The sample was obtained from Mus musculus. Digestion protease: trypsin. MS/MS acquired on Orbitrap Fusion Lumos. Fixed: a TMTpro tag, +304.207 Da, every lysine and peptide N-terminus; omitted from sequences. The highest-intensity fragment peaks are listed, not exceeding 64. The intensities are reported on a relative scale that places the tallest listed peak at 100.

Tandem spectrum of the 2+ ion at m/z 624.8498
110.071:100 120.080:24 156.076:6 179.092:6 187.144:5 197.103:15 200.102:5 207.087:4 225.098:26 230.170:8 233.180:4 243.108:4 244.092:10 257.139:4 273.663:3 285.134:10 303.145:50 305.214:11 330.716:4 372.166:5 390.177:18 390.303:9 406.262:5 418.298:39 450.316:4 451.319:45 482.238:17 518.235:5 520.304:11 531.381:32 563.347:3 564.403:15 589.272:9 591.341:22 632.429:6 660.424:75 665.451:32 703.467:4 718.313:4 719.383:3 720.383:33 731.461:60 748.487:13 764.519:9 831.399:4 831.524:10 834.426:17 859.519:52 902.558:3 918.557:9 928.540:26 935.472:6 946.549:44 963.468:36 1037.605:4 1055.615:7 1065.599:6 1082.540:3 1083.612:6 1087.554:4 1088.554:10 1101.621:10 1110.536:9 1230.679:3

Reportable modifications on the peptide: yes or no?
No, none.

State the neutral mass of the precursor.
Subtract 1.00728 from the m/z and multiply the result by 2: 1247.685 Da.

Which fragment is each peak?
y2 +HF at 303.145; y3 +S at 390.177; y4 +Q at 518.235; y5 +A at 589.272; y6 +E at 718.313; y7 +L at 831.399; b1 +L at 418.298; b2 +L at 531.381; b3 +E at 660.424; b4 +A at 731.461; b5 +Q at 859.519; b6 +S at 946.549; b7 +H at 1083.612; y2-H2O at 285.134; y3-H2O at 372.166; b6-H2O at 928.540; b7-H2O at 1065.599; a1 at 390.303; a3 at 632.429; a4 at 703.467; a5 at 831.524; a6 at 918.557; a7 at 1055.615; int SH-CO at 197.103; int AQ at 200.102; int SH-H2O at 207.087; int SH at 225.098; Imm-H at 110.071; Imm-F at 120.080; cleaved tag at 305.214

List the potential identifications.
#1 LLEAQSHF - 0.99

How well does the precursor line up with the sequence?
Error in ppm: +1.3 (calculated m/z 624.8490).

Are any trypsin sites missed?
There are none.

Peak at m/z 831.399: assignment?
The signal at m/z 831.399 is annotated y7: the last 7 residues (LEAQSHF), charge 1+.